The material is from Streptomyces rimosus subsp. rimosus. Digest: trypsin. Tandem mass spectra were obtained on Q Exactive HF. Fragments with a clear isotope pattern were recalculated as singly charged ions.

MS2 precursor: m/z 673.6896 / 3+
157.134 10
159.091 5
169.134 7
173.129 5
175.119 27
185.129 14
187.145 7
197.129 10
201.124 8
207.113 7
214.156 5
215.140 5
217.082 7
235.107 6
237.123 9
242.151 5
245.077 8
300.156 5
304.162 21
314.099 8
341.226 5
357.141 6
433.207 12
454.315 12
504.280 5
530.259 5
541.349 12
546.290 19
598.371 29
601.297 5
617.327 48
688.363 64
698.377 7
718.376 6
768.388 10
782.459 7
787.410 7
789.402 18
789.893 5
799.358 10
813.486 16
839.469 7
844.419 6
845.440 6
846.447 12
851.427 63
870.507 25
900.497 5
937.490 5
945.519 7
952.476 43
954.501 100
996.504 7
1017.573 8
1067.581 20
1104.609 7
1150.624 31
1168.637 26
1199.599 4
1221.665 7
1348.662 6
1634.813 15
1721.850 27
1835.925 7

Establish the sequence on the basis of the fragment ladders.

The neutral mass calculated from the precursor m/z 673.6896 and charge 3+ is 2018.047 Da.

Series: y; read from: C-terminus; start: water plus a proton (19.018):
y1 175.119: +156.101 = R
y2 304.162: +129.043 = E
y3 433.207: +129.045 = E
y4 546.290: +113.083 = L/I
y5 617.327: +71.037 = A
y6 688.363: +71.036 = A
y7 851.427: +163.064 = Y
y8 952.476: +101.049 = T
Spacing between the final y ion and MH+: 1066.58 = residues left unassigned

Beginning at a proton (1.007), read the b ions from the N-terminus:
b(n) 454.315: +453.308 = residues left unassigned
b(n) 541.349: +87.034 = S
b(n) 598.371: +57.022 = G
b(n) 782.459: +184.088 = possibly P + S (order not shown)
b(n) 839.469: +57.010 = G
b(n) 954.501: +115.032 = D
b(n) 1067.581: +113.080 = L/I
b(n) 1168.637: +101.056 = T

From these steps alone: <453.308>SG<184.088>GDLTYAALEER. L is written for L/I.

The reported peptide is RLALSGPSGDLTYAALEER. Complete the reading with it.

Gap 453.308 -> RLAL (453.306)
Gap 184.088 -> PS (184.085)
Its calculated mass is 2018.043 Da, and the precursor gives 2018.047.

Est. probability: 0.99
Fragment ions: b10+ at 954.501; y6+ at 688.363; y7+ at 851.427; y5+ at 617.327; y8+ at 952.476; b12-H2O+ at 1150.624; b6+ at 598.371; y1+ at 175.119; b12+ at 1168.637; y2+ at 304.162; b11+ at 1067.581; y4+ at 546.290; int LA at 185.129; b4+ at 454.315; y3+ at 433.207; b5+ at 541.349; int LT-H2O at 197.129; int LA-CO at 157.134; int LS at 201.124; int YA-CO at 207.113; b9+ at 839.469; int LT-CO at 187.145; b8+ at 782.459; int PSGD at 357.141; int YA at 235.107; int LS-CO at 173.129; int LT at 215.140